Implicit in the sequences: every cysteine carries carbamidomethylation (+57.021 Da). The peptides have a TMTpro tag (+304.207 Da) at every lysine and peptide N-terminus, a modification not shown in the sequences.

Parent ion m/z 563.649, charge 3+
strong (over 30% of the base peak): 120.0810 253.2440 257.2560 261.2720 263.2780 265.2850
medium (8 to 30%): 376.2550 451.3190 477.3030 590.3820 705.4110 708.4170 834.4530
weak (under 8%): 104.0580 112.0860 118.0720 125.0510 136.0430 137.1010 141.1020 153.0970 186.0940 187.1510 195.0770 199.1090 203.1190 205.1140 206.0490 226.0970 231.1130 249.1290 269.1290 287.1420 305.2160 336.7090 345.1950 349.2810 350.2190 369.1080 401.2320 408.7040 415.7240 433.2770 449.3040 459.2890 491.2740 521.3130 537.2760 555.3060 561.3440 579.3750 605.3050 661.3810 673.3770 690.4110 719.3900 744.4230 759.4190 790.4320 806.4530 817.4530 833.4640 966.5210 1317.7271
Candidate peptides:
#1 ATIDEFEQK: confident
Chemical formula: C63[13C]14H123N13[15N]4O24
Theoretical neutral mass: 1687.9278 Da
Matched intensity: 32%
Bonds covered: 8 of 8
Taxon: Cricetulus griseus
Observed mass: 1687.925 Da
Peaks accounted for: 120.08 is F immonium; 305.22 is whole tag; 376.26 is b1; 449.30 is a2; 451.32 is y1; 459.29 is b2-H2O; 477.30 is b2; 579.38 is y2; 590.38 is b3; 690.41 is y3-H2O; 705.41 is b4; 708.42 is y3; 806.45 is a5; 834.45 is b5; 966.52 is y5-H2O

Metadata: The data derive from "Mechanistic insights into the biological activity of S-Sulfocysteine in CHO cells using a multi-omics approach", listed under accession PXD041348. Source organism: Cricetulus griseus. The sample: run type: fraction series; strain: CHO-K1 GS; material: cells; extract: tryptic peptides, high pH reversed-phase fraction; fraction: fraction 1. Protease: trypsin. MS instrument: timsTOF Pro.